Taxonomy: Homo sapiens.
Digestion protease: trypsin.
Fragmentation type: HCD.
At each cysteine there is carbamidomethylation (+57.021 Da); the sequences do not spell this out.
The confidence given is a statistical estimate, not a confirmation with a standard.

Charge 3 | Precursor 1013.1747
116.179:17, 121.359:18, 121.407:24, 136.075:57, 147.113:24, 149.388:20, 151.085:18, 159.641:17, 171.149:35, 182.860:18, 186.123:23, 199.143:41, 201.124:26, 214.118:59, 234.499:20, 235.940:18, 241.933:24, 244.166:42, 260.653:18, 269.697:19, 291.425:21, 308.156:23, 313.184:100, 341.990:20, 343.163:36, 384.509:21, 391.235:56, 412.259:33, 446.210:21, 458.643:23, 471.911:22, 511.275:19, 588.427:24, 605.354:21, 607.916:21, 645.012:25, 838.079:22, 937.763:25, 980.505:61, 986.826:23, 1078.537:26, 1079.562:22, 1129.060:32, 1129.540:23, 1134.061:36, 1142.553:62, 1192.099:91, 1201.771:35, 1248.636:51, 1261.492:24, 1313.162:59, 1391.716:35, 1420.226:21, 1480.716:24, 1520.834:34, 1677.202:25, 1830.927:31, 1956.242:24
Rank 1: VVNVEIVEEPVSYVSGEKPEEFSVPFK picked at isotope +1, probability 90%
Mods: none
Formula: C140H214N30O45
Cleavages seen: 10 of 26
Measured neutral mass: 3036.502 Da (M+1 peak)
Residues whose order the peaks leave open: E8-V14, S15-K18, P19-V24, P25-F26
Assigned peaks: 147.113: y1; 391.235: y3; 1079.562: y9; 1480.716: y13; 1142.553: y20(2+); 1192.099: y21(2+); 1248.636: y22(2+); 1313.162: y23(2+); 199.143: b2; 313.184: b3; 412.259: b4; 1134.061: y20-NH3(2+); 171.149: a2; 343.163: int. NVE; 136.075: immonium Y